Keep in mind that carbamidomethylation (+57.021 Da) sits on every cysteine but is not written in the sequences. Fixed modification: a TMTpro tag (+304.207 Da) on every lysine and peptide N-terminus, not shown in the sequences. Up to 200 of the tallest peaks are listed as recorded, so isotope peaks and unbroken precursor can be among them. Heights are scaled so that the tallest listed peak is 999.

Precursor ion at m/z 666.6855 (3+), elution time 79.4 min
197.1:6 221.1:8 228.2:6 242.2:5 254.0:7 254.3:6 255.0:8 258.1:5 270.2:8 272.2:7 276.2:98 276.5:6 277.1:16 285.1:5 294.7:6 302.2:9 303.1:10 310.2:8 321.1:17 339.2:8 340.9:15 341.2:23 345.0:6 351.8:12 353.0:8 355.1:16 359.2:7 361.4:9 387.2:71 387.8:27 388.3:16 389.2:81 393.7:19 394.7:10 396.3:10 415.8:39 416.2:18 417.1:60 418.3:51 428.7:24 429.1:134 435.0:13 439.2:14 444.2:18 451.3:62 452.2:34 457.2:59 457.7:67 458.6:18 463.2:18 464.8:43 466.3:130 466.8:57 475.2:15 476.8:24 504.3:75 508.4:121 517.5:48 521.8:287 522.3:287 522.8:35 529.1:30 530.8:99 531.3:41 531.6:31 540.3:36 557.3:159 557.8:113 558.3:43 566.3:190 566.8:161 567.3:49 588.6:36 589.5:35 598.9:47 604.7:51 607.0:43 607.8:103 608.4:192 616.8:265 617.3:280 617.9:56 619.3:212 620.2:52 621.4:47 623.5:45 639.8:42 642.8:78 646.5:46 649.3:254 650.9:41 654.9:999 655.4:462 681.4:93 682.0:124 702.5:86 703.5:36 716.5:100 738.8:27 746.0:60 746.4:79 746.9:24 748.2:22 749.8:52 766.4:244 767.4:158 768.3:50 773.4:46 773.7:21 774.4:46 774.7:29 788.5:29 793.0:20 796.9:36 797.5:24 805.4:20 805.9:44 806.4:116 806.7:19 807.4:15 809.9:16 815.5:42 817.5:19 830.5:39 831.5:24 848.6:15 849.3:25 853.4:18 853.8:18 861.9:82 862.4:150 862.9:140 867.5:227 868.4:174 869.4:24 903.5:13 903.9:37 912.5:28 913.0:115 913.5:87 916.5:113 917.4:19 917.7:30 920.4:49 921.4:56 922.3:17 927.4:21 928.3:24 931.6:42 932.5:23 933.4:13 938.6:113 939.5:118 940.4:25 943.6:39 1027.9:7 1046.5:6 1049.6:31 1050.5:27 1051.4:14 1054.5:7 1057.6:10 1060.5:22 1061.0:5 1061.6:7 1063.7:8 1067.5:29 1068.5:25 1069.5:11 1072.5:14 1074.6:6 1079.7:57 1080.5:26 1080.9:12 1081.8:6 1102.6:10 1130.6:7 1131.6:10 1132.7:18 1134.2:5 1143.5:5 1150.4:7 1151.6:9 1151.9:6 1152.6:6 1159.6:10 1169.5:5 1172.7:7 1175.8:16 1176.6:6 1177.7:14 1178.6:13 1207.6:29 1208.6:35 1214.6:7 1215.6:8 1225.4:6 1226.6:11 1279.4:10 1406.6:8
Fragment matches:
- y2, 276.2
- y3, 389.2
- y4, 504.3
- y5, 619.3
- y6, 766.4
- y7, 867.5
- y8, 938.6
- y9, 1067.5
- y12^2+, 649.3
- b4, 702.5
- b5, 773.4
- b6, 830.5
- b7, 931.6
- b7^2+, 466.3
- b8, 1060.5
- b8^2+, 530.8
- b9^2+, 566.3
- b10^2+, 617.3
- b14^2+, 862.4
- b7-H2O, 913.5
- b8-H2O^2+, 521.8
- b9-H2O^2+, 557.3
- b10-H2O^2+, 607.8
- b11-H2O^2+, 681.4
- y5 iso1, 620.2
- b4 iso1, 703.5
- b6 iso1, 831.5
- b7 iso1, 932.5
- y9 iso1, 1068.5
Proposed peptides:
  IGLNAGTEATFDDITR, high
Elemental formula: C80[13C]7H141N21[15N]2O30 | Calculated monoisotopic mass: 1997.0390 Da | Error: -2.2 ppm | Share of listed intensity explained: 30% | Backbone bonds with an ion: 11 of 15 | Protein: Radical SAM domain protein (KY5_6968c, A0A291QKE9)

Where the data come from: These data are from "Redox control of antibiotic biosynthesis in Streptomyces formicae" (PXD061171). Derived from Streptomyces formicae. Recorded for this sample: material: whole-cell biomass; medium: SFM agar; time: 5 days growth. The digesting enzyme was trypsin. Acquisition details: instrument Orbitrap Eclipse, fragmentation CID. MS2 resolution: low (0.5 m/z tolerance).